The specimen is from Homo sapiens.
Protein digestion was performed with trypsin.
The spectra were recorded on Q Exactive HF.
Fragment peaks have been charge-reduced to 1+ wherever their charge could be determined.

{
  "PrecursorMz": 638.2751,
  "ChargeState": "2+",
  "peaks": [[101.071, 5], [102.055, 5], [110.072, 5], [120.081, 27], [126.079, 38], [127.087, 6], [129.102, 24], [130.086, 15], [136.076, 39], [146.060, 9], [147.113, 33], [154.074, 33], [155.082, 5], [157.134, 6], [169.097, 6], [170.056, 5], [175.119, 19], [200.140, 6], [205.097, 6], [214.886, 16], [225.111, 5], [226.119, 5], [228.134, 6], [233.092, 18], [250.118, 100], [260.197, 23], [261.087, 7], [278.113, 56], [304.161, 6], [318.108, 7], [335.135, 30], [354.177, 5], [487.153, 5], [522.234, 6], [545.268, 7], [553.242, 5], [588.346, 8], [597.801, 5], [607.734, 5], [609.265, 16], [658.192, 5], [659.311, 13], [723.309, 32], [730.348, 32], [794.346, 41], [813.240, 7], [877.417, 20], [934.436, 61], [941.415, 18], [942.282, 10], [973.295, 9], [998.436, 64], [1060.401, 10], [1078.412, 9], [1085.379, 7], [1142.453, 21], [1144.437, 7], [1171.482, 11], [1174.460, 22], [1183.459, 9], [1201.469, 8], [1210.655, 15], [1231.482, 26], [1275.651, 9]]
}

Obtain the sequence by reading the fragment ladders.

The precursor ion at m/z 638.2751 carries charge 2+, so its neutral mass is 1274.536 Da.

y series, reading in from the C-terminus, initial value water plus a proton (19.018):
y1 175.119: +156.101 = R
y2 304.161: +129.042 = E
y4 522.234: +218.073 = perhaps A + M(+15.99), or M + S (order unknown)
y5 609.265: +87.031 = S
y6 723.309: +114.044 = N
y7 794.346: +71.037 = A
y8 941.415: +147.069 = F
y9 998.436: +57.021 = G
Subtract the last y ion from the whole peptide (MH+): 277.11 = perhaps N + Y (order unknown)

Beginning at a proton (1.007), read the b ions from the N-terminus:
b2 278.113: +277.106 = perhaps N + Y (order unknown)
b3 335.135: +57.022 = G
b5 553.242: +218.107 = perhaps A + F (order unknown)

From these steps alone: [gap 277.106]GFANS[gap 218.073]ER.

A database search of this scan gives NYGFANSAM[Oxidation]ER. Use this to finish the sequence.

277.106: NY, 277.106 by calculation
218.073: AM[Oxidation], 218.073 by calculation
Total: 1274.535 Da calculated, 1274.536 Da from the precursor.

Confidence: 0.99
Fragment ions: imm. E 102.055 | imm. F 120.081 | imm. Y 136.076 | y1 175.119 | int. GF 205.097 | a2 250.118 | b2-NH3 261.087 | b2 278.113 | y2 304.161 | b3-NH3 318.108 | b3 335.135 | y4 522.234 | y5-CH4SO 545.268 | b5 553.242 | y5 609.265 | y6-CH4SO 659.311 | y6 723.309 | y7-CH4SO 730.348 | y7 794.346 | y8-CH4SO 877.417 | y9-CH4SO 934.436 | y8 941.415 | y9 998.436